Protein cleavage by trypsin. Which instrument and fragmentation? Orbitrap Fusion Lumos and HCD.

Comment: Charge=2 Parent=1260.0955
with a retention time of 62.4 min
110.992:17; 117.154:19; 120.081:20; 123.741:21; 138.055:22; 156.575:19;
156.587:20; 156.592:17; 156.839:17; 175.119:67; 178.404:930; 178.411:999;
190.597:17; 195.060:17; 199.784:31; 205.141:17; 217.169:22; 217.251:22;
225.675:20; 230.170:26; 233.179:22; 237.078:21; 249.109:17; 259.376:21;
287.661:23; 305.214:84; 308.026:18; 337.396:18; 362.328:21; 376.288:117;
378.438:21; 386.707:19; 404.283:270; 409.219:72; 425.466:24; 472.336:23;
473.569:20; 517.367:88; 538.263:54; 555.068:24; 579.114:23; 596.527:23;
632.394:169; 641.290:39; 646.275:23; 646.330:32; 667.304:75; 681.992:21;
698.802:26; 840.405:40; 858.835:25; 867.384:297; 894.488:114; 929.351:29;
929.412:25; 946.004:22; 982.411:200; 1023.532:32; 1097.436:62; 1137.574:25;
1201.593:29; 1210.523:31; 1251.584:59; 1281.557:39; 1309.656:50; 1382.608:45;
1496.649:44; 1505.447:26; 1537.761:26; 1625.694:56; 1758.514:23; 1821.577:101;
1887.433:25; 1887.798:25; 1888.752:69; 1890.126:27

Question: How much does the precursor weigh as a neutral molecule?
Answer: Using (m/z − 1.00728) × 2, the mass is 2518.176 Da.

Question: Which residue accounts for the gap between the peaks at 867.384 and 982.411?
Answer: The gap comes to 115.027. The residue that fits is aspartate (D), residue mass 115.027.

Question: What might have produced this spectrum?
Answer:
1) (+304.21)-VIDFDENTALDDAEEESFR (confidence 99%)

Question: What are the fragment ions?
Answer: {"867.384": "y7+", "404.283": "b1+", "982.411": "y8+", "632.394": "b3+", "376.288": "a1+", "894.488": "b5+", "517.367": "b2+", "305.214": "intact tag", "667.304": "y5+", "409.219": "y3+", "175.119": "y1+", "1097.436": "y9+", "1251.584": "precursor-NH3++", "1625.694": "y14+", "538.263": "y4+", "1309.656": "b9+", "1382.608": "y12+", "1496.649": "y13+", "1281.557": "y11+", "1023.532": "b6+", "1210.523": "y10+", "1537.761": "b11+", "1887.798": "y16+", "1137.574": "b7+", "120.081": "imm. F"}

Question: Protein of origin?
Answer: Reticulocalbin-2 (RCN2, Q14257), residues 130 to 148.

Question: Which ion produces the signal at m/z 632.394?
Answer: The identity of the m/z 632.394 peak is b3+: the first 3 residues (VID), charge 1+.

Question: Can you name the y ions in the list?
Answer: y1, y3, y4, y5, y7, y8, y9, y10, y11, y12, y13, y14 and y16.